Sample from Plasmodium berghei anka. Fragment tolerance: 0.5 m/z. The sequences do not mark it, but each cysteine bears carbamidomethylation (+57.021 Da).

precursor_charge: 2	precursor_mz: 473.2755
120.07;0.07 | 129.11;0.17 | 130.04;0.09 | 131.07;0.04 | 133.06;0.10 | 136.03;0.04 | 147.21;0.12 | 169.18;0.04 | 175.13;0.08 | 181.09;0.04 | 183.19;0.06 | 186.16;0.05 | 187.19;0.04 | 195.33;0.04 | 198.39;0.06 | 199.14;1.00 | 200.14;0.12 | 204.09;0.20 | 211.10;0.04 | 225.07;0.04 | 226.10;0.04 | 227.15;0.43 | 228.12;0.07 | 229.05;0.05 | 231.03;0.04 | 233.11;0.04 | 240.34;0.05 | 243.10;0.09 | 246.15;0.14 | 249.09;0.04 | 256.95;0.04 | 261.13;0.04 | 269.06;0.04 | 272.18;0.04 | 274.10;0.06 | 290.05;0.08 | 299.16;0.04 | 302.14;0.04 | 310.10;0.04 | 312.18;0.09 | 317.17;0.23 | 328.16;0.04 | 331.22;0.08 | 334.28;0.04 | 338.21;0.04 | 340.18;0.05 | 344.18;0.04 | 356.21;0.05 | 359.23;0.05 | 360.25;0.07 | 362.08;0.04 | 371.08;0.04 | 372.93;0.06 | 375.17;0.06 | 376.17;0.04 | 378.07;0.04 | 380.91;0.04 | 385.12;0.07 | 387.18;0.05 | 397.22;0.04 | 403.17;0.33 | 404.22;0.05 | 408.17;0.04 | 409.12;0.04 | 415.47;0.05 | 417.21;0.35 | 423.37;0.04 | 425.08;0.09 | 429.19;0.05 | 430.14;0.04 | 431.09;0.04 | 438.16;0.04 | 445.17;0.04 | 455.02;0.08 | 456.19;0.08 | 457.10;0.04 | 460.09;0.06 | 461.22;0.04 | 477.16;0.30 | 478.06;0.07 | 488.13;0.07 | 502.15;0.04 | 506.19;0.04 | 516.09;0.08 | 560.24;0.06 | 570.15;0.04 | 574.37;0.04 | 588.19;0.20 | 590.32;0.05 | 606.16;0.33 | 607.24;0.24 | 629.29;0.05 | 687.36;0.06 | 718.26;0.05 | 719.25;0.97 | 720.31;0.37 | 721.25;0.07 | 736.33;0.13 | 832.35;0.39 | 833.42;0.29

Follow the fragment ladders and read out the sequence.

Since the precursor at m/z 473.2755 has charge 2+, its neutral mass is 944.536 Da.

From a start of water plus a proton (19.018), the y ions read from the C-terminal end:
y1 147.21: +128.19 = K/Q
y2 204.09: +56.88 = G
y3 317.17: +113.08 = L/I
y4 477.16: +159.99 = C(+57.02)
y5 606.16: +129.00 = E
y6 719.25: +113.09 = L/I
y7 832.35: +113.10 = L/I
The last y ion falls 113.19 short of MH+, which corresponds to L/I

The b series goes from the N-terminus, and its starting value is a proton (1.007):
b2 227.15: +226.14 = a gap that may be E + P, or L/I + L/I (this step gives no order)
b3 340.18: +113.03 = L/I
b5 629.29: +289.11 = a gap that may be C(+57.02) + E (this step gives no order)
From: last b ion; to: whole peptide (MH+ - H2O); difference: 298.24 = an unassigned stretch

ILLECLGK matches; calculated mass 944.536 Da. Caveat: nothing in these steps tells L from I or K from Q.

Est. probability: 99%
Annotated peaks: 199.14 = a2; 719.25 = y6; 227.15 = b2; 832.35 = y7; 720.31 = y6 iso1; 417.21 = y7++; 606.16 = y5; 477.16 = y4; 317.17 = y3; 204.09 = y2; 588.19 = y5-H2O; 129.11 = y1-H2O; 147.21 = y1; 312.18 = a3; 478.06 = y4 iso1; 340.18 = b3; 629.29 = b5; 299.16 = y3-H2O